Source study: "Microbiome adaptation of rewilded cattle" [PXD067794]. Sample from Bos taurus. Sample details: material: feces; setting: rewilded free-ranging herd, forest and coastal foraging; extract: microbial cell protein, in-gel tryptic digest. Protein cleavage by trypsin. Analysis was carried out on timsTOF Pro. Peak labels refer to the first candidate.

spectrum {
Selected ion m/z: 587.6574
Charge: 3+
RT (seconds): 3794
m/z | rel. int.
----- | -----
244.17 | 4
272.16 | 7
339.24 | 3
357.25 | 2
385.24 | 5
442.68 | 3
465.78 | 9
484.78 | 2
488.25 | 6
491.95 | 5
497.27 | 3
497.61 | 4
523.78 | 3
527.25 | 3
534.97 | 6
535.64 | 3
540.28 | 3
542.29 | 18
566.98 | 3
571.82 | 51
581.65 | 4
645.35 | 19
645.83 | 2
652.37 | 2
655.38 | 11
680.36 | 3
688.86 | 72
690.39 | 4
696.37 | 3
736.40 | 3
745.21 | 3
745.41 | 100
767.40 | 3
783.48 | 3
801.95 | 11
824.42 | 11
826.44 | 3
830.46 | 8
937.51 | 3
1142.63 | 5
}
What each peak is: 244.17 -> y2; 542.29 -> y5; 655.38 -> y6; 783.48 -> y7; 465.78 -> y8++; 1142.63 -> y10; 571.82 -> y10++; 645.35 -> y11++; 688.86 -> y12++; 745.41 -> y13++; 497.27 -> y13+++; 801.95 -> y14++; 534.97 -> y14+++; 830.46 -> y15++; 272.16 -> b3; 385.24 -> b4; 680.36 -> y12-NH3++; 736.40 -> y13-H2O++; 581.65 -> precursor-H2O+++; 339.24 -> int(KIP); 488.25 -> int(PDFK); 497.61 -> y13+++ M+1
ID: TGIISFPDFKIPSNPK
P(correct): 99%
Precursor error: -0.3 ppm; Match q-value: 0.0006; Neutral mass: 1759.950 Da